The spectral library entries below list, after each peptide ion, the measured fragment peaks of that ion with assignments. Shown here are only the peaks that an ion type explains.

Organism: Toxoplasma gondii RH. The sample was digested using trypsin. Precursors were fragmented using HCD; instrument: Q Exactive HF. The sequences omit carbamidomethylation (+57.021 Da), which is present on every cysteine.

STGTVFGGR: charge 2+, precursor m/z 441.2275
1) 72.08 | 77.0 (imm(V))
2) 74.06 | 25.4 (imm(T))
3) 120.08 | 81.9 (imm(F))
4) 158.09 | 16.7 (y1-NH3)
5) 161.09 | 71.0 (a2)
6) 171.08 | 26.9 (b2-H2O)
7) 175.12 | 69.7 (y1)
8) 189.09 | 47.3 (b2)
9) 228.10 | 22.8 (b3-H2O)
10) 289.16 | 42.7 (y3)
11) 329.15 | 14.9 (b4-H2O)
12) 436.23 | 91.3 (y4)
13) 535.30 | 48.1 (y5)
14) 675.36 | 16.8 (y7-H2O)
15) 693.37 | 100.0 (y7)
Match confidence: 99%

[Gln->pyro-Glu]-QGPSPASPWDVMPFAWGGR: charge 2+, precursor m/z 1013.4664
1) 238.12 | 24.2 (a3)
2) 256.13 | 31.8 (int(SPA))
3) 289.16 | 42.0 (y3)
4) 335.13 | 25.0 (b4-H2O)
5) 353.14 | 18.5 (b4)
6) 399.17 | 21.8 (int(PWD))
7) 432.19 | 32.8 (b5-H2O)
8) 450.20 | 18.7 (b5)
9) 475.24 | 29.0 (y4)
10) 521.23 | 15.4 (b6)
11) 590.25 | 20.2 (b7-H2O)
12) 790.40 | 83.5 (y7)
13) 921.44 | 38.1 (y8)
14) 1020.51 | 31.5 (y9)
15) 1135.55 | 23.2 (y10)
16) 1418.68 | 100.0 (y12)
17) 1505.70 | 29.2 (y13)
Match confidence: 99%